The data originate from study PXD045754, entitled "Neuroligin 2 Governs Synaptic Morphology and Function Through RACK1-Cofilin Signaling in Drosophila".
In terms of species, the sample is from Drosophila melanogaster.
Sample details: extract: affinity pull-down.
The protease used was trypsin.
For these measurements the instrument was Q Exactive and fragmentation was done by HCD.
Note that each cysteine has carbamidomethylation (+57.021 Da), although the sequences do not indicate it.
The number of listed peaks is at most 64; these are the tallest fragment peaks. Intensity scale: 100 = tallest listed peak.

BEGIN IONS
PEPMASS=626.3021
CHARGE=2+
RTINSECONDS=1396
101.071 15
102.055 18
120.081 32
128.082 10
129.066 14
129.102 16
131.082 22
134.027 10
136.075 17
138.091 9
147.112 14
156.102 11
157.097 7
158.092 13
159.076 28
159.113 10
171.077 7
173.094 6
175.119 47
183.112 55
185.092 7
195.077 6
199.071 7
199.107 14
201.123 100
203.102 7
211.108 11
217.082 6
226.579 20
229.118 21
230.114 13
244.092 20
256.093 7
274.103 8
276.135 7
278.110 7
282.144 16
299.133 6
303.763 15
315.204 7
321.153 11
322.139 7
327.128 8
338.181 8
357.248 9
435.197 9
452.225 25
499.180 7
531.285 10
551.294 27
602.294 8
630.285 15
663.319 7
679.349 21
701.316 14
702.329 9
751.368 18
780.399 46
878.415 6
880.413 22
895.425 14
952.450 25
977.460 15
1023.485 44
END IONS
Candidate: EVAGDTQVNYR
Chance of being right: 99%
Chemical formula: C52H82N16O20
Precursor error: +0.4 ppm
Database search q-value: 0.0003
Protein's organism: Drosophila melanogaster
Residues the ladder does not order: E1-V2
Fragment annotation:
- 201.123: a2
- 175.119: y1
- 780.399: y6
- 1023.485: y9
- 551.294: y4
- 452.225: y3
- 952.450: y8
- 229.118: b2
- 679.349: y5
- 244.092: internal AGD
- 102.055: a1
- 136.075: Y immonium
- 282.144: b3-H2O
- 101.071: Q immonium
- 895.425: y7
- 129.066: internal AG
- 701.316: b7
- 158.092: y1-NH3
- 230.114: internal TQ
- 211.108: b2-H2O
- 321.153: y2-NH3
- 435.197: y3-NH3
- 274.103: internal GDT
- 338.181: y2
- 256.093: internal GDT-H2O
- 199.071: internal DT-H2O
- 217.082: internal DT